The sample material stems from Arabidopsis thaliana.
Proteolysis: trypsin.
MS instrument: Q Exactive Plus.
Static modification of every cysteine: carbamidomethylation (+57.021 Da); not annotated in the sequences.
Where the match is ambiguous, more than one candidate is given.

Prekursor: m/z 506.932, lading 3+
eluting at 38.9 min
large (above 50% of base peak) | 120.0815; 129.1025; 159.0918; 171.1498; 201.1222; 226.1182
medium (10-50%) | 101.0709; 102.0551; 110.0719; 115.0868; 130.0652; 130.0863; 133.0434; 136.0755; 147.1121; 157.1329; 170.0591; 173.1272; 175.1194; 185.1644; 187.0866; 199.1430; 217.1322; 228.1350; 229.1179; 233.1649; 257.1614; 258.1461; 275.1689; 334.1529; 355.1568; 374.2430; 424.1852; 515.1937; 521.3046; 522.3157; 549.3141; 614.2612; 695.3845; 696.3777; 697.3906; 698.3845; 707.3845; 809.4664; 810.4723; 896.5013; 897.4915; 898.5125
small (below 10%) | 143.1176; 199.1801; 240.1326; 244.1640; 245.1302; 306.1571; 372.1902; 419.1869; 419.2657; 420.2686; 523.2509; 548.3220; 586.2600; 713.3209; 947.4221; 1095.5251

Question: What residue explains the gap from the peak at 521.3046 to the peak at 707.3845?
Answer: Gap of 186.0799 observed, consistent with residue mass 186.0793 for tryptophan (W).

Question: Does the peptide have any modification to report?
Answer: No modification to report.

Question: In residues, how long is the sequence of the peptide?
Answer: Its length is 12 residues.

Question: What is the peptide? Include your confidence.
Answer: VVPQECVWFVQK
Probability: 99%

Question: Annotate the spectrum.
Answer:
ion	m/z
a(2)	171.1498
imm F	120.0815
imm W	159.0918
y(1)-H2O	129.1025
y(4)	521.3046
y(1)	147.1121
y(5)	707.3845
b(2)	199.1430
internal-PQE	355.1568
y(2)-NH3	258.1461
y(1)-NH3	130.0863
y(2)	275.1689
y(3)	374.2430
y(2)-H2O	257.1614
internal-PQECV	614.2612
imm C(cam)	133.0434
imm E	102.0551
imm Q	101.0709
b(6)	713.3209
y(8)	1095.5251

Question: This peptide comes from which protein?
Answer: Cellulose synthase (AT9943_LOCUS21233, A0A7G2FHE6), residues 73 to 84; it is shared, with other genes numbering 2.

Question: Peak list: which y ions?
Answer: y1, y2, y3, y4, y5 and y8.

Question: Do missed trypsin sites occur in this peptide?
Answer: None.

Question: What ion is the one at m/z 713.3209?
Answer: Assignment for m/z 713.3209: b(6), i.e. the first 6 residues (VVPQEC), charge 1+.